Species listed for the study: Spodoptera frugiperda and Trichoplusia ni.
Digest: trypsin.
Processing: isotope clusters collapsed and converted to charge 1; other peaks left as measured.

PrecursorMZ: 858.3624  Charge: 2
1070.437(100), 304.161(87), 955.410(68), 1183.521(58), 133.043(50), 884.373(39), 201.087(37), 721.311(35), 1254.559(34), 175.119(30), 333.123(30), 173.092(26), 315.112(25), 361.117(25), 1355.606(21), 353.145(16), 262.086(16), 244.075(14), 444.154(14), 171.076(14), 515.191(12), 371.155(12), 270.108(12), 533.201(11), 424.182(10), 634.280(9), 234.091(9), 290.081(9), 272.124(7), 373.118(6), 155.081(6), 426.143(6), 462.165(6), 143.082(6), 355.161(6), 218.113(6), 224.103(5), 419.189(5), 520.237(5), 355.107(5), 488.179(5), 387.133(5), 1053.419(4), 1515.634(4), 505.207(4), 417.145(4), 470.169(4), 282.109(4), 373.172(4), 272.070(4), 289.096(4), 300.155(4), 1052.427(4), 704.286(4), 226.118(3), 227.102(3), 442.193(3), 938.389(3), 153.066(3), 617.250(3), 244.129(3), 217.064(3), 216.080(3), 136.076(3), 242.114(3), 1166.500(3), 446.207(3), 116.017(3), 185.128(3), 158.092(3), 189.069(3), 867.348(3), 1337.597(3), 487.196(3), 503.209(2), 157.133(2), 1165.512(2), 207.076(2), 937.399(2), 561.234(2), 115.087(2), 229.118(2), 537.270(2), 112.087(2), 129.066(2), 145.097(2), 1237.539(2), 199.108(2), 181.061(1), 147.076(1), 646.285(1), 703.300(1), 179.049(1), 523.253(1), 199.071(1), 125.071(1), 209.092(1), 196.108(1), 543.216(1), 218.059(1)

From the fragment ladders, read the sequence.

The precursor m/z of 858.3624 at charge 2+ translates to a neutral mass of 1714.710 Da.

y series from the C-terminal end, starting value H2O + H+ (19.018):
y1 175.119: +156.101 = R
y2 304.161: +129.042 = E
y3 419.189: +115.028 = D
y4 520.237: +101.048 = T
y5 634.280: +114.043 = N
y6 721.311: +87.031 = S
y7 884.373: +163.062 = Y
y8 955.410: +71.037 = A
y9 1070.437: +115.027 = D
y10 1183.521: +113.084 = L/I
y11 1254.559: +71.038 = A
y12 1355.606: +101.047 = T
y13 1515.634: +160.028 = C(+57.02)
MH+ - last y ion: 200.08 = a gap (could be A + E, in either order)

b ladder (N-terminus first), start = proton (1.007):
b2 201.087: +200.080 = a gap (could be A + E, in either order)
b3 361.117: +160.030 = C(+57.02)
b4 462.165: +101.048 = T
b5 533.201: +71.036 = A
b6 646.285: +113.084 = L/I

So far the sequence reads [200.080 Da]C(+57.02)TALDAYSNTDER, with masses in place of the unread parts. Each L may be isoleucine.

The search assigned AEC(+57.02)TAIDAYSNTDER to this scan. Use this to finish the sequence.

200.080 Da is AE, whose residues add up to 200.080.
Whole peptide: calculated 1714.710 Da, measured 1714.710.

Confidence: confident, 99%
What each peak is: 112.087 (Imm-R-NH3) | 133.043 (Imm-C(cam)) | 136.076 (Imm-Y) | 157.133 (internal AI-CO) | 158.092 (y1-NH3) | 173.092 (a2) | 175.119 (y1) | 185.128 (internal AI) | 201.087 (b2) | 229.118 (internal ID) | 234.091 (internal C(+57.02)T-CO) | 244.075 (internal C(+57.02)T-H2O) | 262.086 (internal C(+57.02)T) | 272.070 (internal EC(+57.02)-H2O) | 290.081 (internal EC(+57.02)) | 300.155 (internal AID) | 304.161 (y2) | 333.123 (a3) | 361.117 (b3) | 419.189 (y3) | 444.154 (b4-H2O) | 446.207 (internal C(+57.02)TAI) | 462.165 (b4) | 503.209 (y4-NH3) | 505.207 (a5) | 515.191 (b5-H2O) | 520.237 (y4) | 533.201 (b5) | 617.250 (y5-NH3) | 634.280 (y5) | 646.285 (b6) | 703.300 (y6-H2O) | 704.286 (y6-NH3) | 721.311 (y6) | 867.348 (y7-NH3) | 884.373 (y7) | 937.399 (y8-H2O) | 938.389 (y8-NH3) | 955.410 (y8) | 1052.427 (y9-H2O) | 1053.419 (y9-NH3) | 1070.437 (y9) | 1165.512 (y10-H2O) | 1166.500 (y10-NH3) | 1183.521 (y10) | 1237.539 (y11-NH3) | 1254.559 (y11) | 1337.597 (y12-H2O) | 1355.606 (y12) | 1515.634 (y13)